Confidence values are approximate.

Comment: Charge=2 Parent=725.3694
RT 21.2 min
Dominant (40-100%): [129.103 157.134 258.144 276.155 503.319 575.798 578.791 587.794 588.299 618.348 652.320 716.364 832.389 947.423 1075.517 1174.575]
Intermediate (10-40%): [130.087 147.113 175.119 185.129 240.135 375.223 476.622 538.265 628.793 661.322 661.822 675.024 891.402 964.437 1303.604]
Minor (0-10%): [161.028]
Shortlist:
  ALDNRFDDKVEK - 0.99
Molecular formula: C62H100N18O22
Calculated monoisotopic mass: 1448.7260 Da
Precursor mass error: -1.2 ppm
Bonds covered: 7 of 11
From protein: DNA-directed RNA polymerase subunit beta (rpoB, A1B015)
Labelled peaks: 947.423 -> b8, 575.798 -> y9++, 276.155 -> y2, 258.144 -> y2-H2O, 652.320 -> b11++, 129.103 -> y1-H2O, 1075.517 -> b9, 832.389 -> b7, 588.299 -> b10++ isotope, 716.364 -> precursor-H2O++, 1174.575 -> b10, 578.791 -> b10-H2O++, 587.794 -> b10++, 157.134 -> a2, 503.319 -> y4, 618.348 -> y5, 147.113 -> y1, 375.223 -> y3, 130.087 -> y1-NH3, 185.129 -> b2, 538.265 -> b9++

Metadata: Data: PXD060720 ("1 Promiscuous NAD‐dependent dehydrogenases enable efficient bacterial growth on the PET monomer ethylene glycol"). The sample material stems from Paracoccus denitrificans SD1. Cell pellets lysed in detergent with heat and sonication, reduced (TCEP), alkylated (iodoacetamide), SP3 cleanup and tryptic digest, C18 desalting; nanoLC C18 reversed-phase, Orbitrap, data-independent acquisition. Experimental condition: material: cells. Protease used: trypsin. Tandem mass spectra were obtained on Orbitrap Exploris 480 by means of HCD fragmentation.